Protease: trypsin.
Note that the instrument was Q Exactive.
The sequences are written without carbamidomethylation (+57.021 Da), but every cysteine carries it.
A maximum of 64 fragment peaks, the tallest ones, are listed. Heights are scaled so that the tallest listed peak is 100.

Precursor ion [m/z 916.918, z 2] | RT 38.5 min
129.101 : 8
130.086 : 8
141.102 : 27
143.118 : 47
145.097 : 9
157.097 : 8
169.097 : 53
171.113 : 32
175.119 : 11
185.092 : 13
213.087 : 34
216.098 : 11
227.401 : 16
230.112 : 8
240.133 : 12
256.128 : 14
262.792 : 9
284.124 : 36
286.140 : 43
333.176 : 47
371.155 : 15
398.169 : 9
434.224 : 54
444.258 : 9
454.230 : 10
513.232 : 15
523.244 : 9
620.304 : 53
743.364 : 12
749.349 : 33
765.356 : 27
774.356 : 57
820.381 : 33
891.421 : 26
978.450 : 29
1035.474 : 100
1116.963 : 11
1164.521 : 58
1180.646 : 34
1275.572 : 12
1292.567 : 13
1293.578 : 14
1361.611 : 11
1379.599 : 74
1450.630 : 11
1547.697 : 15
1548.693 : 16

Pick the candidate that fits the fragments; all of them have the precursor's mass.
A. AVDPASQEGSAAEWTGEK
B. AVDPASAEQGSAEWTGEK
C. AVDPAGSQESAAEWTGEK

Choice A, AVDPASQEGSAAEWTGEK.

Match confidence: near certain, 99%
Fragment annotation: 333.176 is y3 | 434.224 is y4 | 620.304 is y5 | 749.349 is y6 | 820.381 is y7 | 891.421 is y8 | 978.450 is y9 | 1035.474 is y10 | 1164.521 is y11 | 1292.567 is y12 | 1379.599 is y13 | 1450.630 is y14 | 1547.697 is y15 | 774.356 is y15(2+) | 171.113 is b2 | 286.140 is b3 | 454.230 is b5 | 129.101 is y1-H2O | 130.086 is y1-NH3 | 143.118 is a2 | 141.102 is PA-CO internal | 169.097 is PA internal | 185.092 is DP-CO internal | 213.087 is DP internal | 216.098 is SQ internal | 230.112 is SAA internal | 256.128 is PAS internal | 284.124 is DPA internal | 371.155 is DPAS internal | 513.232 is PASQE internal | 1293.578 is y12 13C | 1548.693 is y15 13C